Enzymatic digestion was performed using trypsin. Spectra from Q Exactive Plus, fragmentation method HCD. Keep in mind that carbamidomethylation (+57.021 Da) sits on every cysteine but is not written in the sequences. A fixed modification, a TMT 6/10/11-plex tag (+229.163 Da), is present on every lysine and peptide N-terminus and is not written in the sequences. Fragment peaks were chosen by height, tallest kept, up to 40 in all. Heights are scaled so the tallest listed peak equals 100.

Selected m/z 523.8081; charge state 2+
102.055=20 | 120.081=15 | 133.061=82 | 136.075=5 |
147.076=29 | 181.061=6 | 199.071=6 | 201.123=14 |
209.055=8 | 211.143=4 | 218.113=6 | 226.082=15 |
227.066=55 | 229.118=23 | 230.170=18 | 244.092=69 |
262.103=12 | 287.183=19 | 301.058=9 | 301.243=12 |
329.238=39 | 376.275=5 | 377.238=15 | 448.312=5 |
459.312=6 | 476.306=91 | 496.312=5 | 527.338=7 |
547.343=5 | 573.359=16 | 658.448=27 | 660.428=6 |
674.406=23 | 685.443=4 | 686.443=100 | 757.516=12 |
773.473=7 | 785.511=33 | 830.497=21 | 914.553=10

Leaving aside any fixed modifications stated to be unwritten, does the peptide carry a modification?
No modifications to list.

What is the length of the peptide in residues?
The peptide has 7 residues.

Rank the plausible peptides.
VFPIVEN
How sure: firm, 99%

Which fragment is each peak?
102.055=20 [imm. E] | 120.081=15 [imm. F] | 133.061=82 [y1] | 136.075=5 [n/a] |
147.076=29 [n/a] | 181.061=6 [n/a] | 199.071=6 [n/a] | 201.123=14 [VE-CO internal] |
209.055=8 [n/a] | 211.143=4 [PI internal] | 218.113=6 [n/a] | 226.082=15 [n/a] |
227.066=55 [n/a] | 229.118=23 [VE internal] | 230.170=18 [intact tag] | 244.092=69 [y2-H2O] |
262.103=12 [y2] | 287.183=19 [n/a] | 301.058=9 [n/a] | 301.243=12 [a1] |
329.238=39 [b1] | 376.275=5 [n/a] | 377.238=15 [n/a] | 448.312=5 [a2] |
459.312=6 [n/a] | 476.306=91 [b2] | 496.312=5 [n/a] | 527.338=7 [n/a] |
547.343=5 [n/a] | 573.359=16 [b3] | 658.448=27 [a4] | 660.428=6 [n/a] |
674.406=23 [n/a] | 685.443=4 [n/a] | 686.443=100 [b4] | 757.516=12 [a5] |
773.473=7 [n/a] | 785.511=33 [b5] | 830.497=21 [n/a] | 914.553=10 [b6]